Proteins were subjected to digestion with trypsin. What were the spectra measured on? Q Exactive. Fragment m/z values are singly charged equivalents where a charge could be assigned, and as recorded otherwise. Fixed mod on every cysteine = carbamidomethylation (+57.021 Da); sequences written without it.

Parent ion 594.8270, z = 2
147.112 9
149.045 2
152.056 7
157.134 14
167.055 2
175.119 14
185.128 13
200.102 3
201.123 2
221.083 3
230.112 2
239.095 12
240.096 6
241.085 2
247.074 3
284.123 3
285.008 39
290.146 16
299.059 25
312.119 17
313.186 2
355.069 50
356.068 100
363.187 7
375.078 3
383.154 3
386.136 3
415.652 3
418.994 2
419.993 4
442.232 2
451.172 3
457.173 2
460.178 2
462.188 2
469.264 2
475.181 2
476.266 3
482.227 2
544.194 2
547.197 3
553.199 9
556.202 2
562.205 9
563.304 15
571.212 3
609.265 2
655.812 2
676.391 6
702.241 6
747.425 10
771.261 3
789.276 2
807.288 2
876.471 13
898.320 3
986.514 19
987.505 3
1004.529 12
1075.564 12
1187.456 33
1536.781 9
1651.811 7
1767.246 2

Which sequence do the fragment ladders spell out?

The precursor ion (m/z 594.8270, charge 2+) has a neutral mass of 1187.639 Da.

Stepping through the y ions from the C-terminus, beginning from water plus a proton (19.018):
y1 147.112: +128.094 = K
y3 363.187: +216.075 = a gap, perhaps D + T, or E + S
y4 476.266: +113.079 = L/I
y5 563.304: +87.038 = S
y6 676.391: +113.087 = L/I
y7 747.425: +71.034 = A
y8 876.471: +129.046 = E
y9 1004.529: +128.058 = Q
y10 1075.564: +71.035 = A
Last y ion to MH+: 113.08 = L/I

The b series goes from the N-terminus, and its starting value is a proton (1.007):
b2 185.128: +184.121 = a gap, perhaps A + L/I
b3 313.186: +128.058 = Q
b4 442.232: +129.046 = E

So far the sequence reads LAQEALSL[216.075]K, with masses in place of the unread parts. Leu and Ile weigh the same, so both are written L.

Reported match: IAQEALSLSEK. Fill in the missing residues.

SE accounts for the 216.075 gap (calc. 216.075).
The whole peptide comes to 1187.640 Da, against 1187.639 measured.

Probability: 99%
Ions assigned: 147.11 -> y1, 363.19 -> y3, 476.27 -> y4, 563.30 -> y5, 676.39 -> y6, 747.43 -> y7, 876.47 -> y8, 1004.53 -> y9, 1075.56 -> y10, 185.13 -> b2, 313.19 -> b3, 442.23 -> b4, 986.51 -> y9-18, 987.51 -> y9-17, 157.13 -> a2